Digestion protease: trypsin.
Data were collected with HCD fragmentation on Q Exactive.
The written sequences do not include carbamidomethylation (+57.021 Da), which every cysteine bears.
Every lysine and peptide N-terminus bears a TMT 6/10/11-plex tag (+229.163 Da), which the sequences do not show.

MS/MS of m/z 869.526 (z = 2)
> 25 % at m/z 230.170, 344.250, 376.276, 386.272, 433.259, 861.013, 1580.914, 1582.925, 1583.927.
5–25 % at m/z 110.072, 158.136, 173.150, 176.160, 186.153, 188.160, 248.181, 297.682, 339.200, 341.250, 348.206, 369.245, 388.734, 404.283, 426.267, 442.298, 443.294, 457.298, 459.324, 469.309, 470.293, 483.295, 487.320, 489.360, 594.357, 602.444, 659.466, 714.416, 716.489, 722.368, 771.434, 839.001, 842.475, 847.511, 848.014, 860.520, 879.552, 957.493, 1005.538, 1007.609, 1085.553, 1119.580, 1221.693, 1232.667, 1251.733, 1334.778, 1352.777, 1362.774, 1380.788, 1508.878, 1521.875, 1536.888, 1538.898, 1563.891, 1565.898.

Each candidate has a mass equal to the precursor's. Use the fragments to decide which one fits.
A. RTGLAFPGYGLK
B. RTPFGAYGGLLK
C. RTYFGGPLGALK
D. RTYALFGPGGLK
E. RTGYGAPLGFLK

Chosen: B (RTPFGAYGGLLK). How many b and y ions does each candidate match? 7 for A, 12 for B, 7 for C, 7 for D and 7 for E.

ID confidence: confident
Assignments: {"230.170": "tag ion", "376.276": "y1", "386.272": "b1", "459.324": "a2", "469.309": "b2-H2O", "470.293": "b2-NH3", "487.320": "b2", "489.360": "y2", "602.444": "y3", "659.466": "y4", "714.416": "b4-NH3", "716.489": "y5", "771.434": "b5-NH3", "842.475": "b6-NH3", "860.520": "prec-H2O 2+", "861.013": "prec-NH3 2+", "879.552": "y6", "1005.538": "b7-NH3", "1007.609": "y8", "1119.580": "b9-NH3", "1232.667": "b10-NH3", "1251.733": "y10", "1334.778": "y11-H2O", "1352.777": "y11", "1362.774": "b11"}